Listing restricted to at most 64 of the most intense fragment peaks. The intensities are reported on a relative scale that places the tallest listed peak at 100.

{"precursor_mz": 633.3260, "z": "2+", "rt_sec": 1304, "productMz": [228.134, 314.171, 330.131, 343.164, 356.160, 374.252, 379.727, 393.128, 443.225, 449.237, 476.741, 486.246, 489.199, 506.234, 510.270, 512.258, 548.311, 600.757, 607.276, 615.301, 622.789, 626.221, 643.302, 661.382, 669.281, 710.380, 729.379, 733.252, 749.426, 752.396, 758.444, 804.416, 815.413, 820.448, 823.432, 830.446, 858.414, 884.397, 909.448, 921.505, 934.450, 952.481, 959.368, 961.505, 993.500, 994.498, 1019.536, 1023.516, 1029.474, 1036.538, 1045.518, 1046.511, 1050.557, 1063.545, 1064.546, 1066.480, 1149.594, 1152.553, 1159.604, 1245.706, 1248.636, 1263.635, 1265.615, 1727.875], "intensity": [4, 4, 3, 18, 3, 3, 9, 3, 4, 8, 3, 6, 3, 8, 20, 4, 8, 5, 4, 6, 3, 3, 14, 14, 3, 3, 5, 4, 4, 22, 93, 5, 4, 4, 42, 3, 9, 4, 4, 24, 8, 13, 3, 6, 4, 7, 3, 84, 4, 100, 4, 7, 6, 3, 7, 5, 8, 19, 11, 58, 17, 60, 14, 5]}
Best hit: LEAEAEITAYR
P(correct): 0.99
Theoretical neutral mass: 1264.6299 Da
Error: +5.9 ppm
Matched intensity: 29%
Order taken from the database: T8-R11
Labelled peaks: b3 (314.171), EAE internal (330.131), y8++ (476.741), y4 (510.270), y9++ (512.258), a6 (615.301), b6 (643.302), y6 (752.396), y7 (823.432), y8-H2O (934.450), y8 (952.481), y9 (1023.516), y10 (1152.553)
Another precursor seems to contribute: NIDYPIVTNSK (2+), giving b2 (228.134), b3 (343.164), y4 (449.237), y7 (758.444), y8 (921.505), y9 (1036.538)

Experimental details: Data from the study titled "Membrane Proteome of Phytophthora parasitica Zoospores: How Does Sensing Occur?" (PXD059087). Biological source: Phytophthora nicotianae. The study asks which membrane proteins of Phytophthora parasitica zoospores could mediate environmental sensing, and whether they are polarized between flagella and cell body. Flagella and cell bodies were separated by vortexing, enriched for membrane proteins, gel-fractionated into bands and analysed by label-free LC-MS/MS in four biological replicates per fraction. Experimental condition: material: zoospore flagella membrane fraction; time: zoospore stage; medium: V8 liquid medium, then 2% water agar for 7 days, zoospores released in water; extract: membrane-enriched (Mem-PER), SDS-PAGE gel band in-gel tryptic digest. Proteins were proteolysed with trypsin. Data were collected on timsTOF Pro.